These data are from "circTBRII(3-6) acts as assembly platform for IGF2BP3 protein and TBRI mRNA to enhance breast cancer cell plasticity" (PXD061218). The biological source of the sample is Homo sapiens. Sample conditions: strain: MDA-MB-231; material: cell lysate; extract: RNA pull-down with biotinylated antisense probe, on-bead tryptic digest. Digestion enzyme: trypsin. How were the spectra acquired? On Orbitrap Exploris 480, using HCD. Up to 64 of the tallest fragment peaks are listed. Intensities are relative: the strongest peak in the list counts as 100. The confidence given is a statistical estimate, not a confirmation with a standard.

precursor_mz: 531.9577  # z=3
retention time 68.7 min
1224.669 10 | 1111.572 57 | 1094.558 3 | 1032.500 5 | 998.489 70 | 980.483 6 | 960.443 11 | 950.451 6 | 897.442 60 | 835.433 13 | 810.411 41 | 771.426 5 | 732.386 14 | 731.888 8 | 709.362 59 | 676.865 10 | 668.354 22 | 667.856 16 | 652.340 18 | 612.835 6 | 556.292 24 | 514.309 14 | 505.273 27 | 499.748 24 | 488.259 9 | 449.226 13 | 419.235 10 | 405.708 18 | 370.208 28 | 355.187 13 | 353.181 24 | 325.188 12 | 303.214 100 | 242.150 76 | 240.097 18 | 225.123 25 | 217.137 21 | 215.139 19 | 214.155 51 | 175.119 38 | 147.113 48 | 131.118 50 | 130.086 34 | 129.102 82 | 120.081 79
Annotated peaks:
y1 175.119
y2 303.214
y4 505.273
y5 652.340
y6 709.362
y6 2+ 355.187
y7 810.411
y7 2+ 405.708
y8 897.442
y8 2+ 449.226
y9 998.489
y9 2+ 499.748
y10 1111.572
y10 2+ 556.292
y11 1224.669
y11 2+ 612.835
y12 2+ 676.865
b2 242.150
b3 370.208
y9-H2O 980.483
y12-H2O 2+ 667.856
y12-NH3 2+ 668.354
y13-H2O 2+ 731.888
b2-NH3 225.123
b3-NH3 353.181
a2 214.155
internal-LT 215.139
imm. F 120.081
Putative IDs:
1. IQQILTSTGFSDKR	0.99
Modified residues: none
Explained intensity: 72%
Backbone bonds with an ion: 11 of 13
From protein: Dimethyladenosine transferase (DIMT1, Q9UNQ2)
Location: 276-289
Taxon: Homo sapiens
Neutral mass: 1592.851 Da
Residues the ladder does not order: I1-Q2, S11-D12